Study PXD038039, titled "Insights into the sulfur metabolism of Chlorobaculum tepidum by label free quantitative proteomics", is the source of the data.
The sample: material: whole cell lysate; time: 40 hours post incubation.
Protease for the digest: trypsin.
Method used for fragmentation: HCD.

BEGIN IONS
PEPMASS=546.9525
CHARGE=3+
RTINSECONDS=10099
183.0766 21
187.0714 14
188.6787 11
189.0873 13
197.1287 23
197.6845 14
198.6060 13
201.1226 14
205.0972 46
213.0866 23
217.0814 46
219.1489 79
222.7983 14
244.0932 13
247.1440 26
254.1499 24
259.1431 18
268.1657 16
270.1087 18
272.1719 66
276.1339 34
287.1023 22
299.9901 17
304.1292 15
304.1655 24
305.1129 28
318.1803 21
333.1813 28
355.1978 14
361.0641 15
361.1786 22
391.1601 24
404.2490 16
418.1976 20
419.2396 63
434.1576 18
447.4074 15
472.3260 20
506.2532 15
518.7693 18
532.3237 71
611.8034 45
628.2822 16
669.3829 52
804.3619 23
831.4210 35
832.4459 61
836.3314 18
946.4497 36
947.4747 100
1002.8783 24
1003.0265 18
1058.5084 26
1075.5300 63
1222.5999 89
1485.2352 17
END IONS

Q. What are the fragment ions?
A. 947.4747 [y7], 1222.5999 [y9], 532.3237 [y4], 272.1719 [y2], 1075.5300 [y8], 419.2396 [y3], 832.4459 [y6], 669.3829 [y5], 611.8034 [y9^2], 1058.5084 [y8-NH3], 304.1655 [int. GFV], 391.1601 [int. FQD], 318.1803 [b3]

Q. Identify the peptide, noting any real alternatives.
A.
- IGFVFQDYHLFPR - 0.99